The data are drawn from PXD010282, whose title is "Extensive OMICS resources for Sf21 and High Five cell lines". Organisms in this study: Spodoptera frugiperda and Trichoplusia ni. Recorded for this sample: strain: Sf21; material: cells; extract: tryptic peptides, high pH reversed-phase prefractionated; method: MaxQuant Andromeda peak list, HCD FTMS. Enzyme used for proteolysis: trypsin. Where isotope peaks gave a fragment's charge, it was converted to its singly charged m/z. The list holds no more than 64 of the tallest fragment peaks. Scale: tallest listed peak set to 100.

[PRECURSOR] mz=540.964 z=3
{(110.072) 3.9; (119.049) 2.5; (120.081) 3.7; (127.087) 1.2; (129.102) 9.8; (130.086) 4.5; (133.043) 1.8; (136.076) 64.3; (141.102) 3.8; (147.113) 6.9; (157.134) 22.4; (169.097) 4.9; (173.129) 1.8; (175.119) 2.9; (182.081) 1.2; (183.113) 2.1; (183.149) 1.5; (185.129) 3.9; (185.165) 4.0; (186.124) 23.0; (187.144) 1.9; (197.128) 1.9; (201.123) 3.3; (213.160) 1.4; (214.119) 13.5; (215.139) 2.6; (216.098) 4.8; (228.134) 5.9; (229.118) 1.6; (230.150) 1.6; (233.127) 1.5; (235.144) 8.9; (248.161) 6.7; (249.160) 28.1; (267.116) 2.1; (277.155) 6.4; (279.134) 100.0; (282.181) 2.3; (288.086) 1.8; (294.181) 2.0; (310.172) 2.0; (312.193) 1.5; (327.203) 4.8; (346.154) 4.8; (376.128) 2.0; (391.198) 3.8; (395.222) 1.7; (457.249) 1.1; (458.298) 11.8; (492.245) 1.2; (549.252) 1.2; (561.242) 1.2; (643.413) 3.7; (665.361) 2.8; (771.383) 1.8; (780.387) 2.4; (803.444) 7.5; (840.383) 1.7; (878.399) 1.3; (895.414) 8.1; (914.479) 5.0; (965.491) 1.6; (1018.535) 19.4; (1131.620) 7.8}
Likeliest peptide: YLNVISQC(cam)GKPITK
Confidence: 0.99
Explained intensity: 44%
Protein's organism: Spodoptera frugiperda
Identified fragments: 147.113 = y1, 248.161 = y2, 458.298 = y4, 643.413 = y6, 803.444 = y7, 1018.535 = y9, 1131.620 = y10, 277.155 = b2, 391.198 = b3, 129.102 = y1-H2O, 130.086 = y1-NH3, 230.150 = y2-H2O, 914.479 = y8-NH3, 457.249 = y8-H2O++, 249.160 = a2, 294.181 = internal-PIT-H2O, 312.193 = internal-PIT, 327.203 = internal-LNV, 346.154 = internal-C(cam)GK, 376.128 = internal-SQC(cam), 133.043 = Imm-C(cam), 136.076 = Imm-Y